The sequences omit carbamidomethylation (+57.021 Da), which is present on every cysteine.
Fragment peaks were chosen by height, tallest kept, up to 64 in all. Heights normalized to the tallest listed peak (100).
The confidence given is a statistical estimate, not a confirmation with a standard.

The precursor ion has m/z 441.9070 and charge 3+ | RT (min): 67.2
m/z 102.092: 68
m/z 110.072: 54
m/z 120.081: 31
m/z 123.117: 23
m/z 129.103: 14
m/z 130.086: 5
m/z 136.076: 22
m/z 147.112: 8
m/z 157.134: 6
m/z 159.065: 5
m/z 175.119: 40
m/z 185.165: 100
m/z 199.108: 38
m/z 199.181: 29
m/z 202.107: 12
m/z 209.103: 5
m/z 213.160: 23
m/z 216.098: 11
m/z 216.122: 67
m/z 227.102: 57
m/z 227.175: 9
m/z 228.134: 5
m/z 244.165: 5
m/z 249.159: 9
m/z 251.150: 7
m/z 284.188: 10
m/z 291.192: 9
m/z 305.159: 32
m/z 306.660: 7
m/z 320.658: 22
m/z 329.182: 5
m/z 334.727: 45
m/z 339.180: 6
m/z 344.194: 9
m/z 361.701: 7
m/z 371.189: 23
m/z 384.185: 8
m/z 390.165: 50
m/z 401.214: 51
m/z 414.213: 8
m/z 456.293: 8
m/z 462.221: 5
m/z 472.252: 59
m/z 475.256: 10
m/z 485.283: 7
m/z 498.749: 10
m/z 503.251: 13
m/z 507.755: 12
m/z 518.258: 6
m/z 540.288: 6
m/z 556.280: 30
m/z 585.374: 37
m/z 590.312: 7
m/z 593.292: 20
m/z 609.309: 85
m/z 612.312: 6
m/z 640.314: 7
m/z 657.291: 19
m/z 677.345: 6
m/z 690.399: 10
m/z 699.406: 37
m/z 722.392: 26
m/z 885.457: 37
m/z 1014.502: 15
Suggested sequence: LVPEYIHAPER 99%
Modified residues: none; Molecular formula: C61H94N16O17; Monoisotopic mass: 1322.6983 Da; Precursor error: +0.7 ppm; Intensity explained: 57%; Bonds covered: 8 of 10; Organism: Homo sapiens; Observed mass: 1322.699 Da; Order taken from the database: L1-V2, P9-E10
Matched peaks: 110.072 imm(H), 136.076 imm(Y), 175.119 y1, 185.165 a2, 199.108 PE-CO internal, 209.103 HA internal, 213.160 b2, 227.102 PE internal, 251.150 IH internal, 305.159 y5++, 361.701 y6++, 371.189 y9+++, 384.185 y3-NH3, 390.165 PEY internal, 401.214 y3, 414.213 YIH internal, 472.252 y4, 498.749 y8-H2O++, 503.251 PEYI internal, 507.755 y8++, 556.280 y9++, 609.309 y5, 722.392 y6, 885.457 y7, 1014.502 y8

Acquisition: The sample was prepared from Homo sapiens. Experimental condition: material: ejaculated spermatozoa. Digestion enzyme: trypsin. Peptide fragmentation: HCD.